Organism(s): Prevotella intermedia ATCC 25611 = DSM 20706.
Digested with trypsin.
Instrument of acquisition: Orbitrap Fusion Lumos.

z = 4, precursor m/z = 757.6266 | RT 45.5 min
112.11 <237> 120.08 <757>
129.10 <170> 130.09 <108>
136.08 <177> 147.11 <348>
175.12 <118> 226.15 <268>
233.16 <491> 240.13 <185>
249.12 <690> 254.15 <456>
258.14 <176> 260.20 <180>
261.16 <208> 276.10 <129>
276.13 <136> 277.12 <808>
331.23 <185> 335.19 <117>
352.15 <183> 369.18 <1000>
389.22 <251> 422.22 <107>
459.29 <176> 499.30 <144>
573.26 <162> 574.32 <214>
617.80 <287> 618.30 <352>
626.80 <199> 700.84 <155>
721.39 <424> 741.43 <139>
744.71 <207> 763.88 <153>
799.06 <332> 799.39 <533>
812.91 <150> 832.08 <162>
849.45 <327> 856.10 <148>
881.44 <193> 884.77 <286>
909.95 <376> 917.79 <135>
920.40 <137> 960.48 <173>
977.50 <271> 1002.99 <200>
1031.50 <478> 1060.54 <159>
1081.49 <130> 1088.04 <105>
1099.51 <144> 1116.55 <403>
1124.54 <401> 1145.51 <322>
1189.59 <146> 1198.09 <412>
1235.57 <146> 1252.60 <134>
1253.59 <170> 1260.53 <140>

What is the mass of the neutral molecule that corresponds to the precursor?
3026.477 Da, which is the difference m/z − 1.00728 multiplied by 4.

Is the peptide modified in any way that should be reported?
No, nothing to report.

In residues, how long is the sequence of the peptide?
Peptide length = 26 residues.

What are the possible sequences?
FEVSAVYGLGWGHVFNHRDDLEPINR
Confidence: secure

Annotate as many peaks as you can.
- imm. F, 120.08
- imm. Y, 136.08
- y1, 175.12
- internal VSA-H2O, 240.13
- a2, 249.12
- internal VSA, 258.14
- b2, 277.12
- y4, 499.30
- y6, 741.43
- y19³⁺, 744.71
- y20³⁺, 799.06
- y20³⁺ 13C, 799.39
- y13²⁺, 812.91
- y21³⁺, 832.08
- y14²⁺, 881.44
- y23³⁺, 884.77
- y15²⁺, 909.95
- y24³⁺, 917.79
- y16²⁺, 1002.99
- y17²⁺, 1031.50
- y18²⁺, 1088.04
- y19²⁺, 1116.55
- y20²⁺, 1198.09

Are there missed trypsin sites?
The missed-cleavage count is 1, with no cut after R18.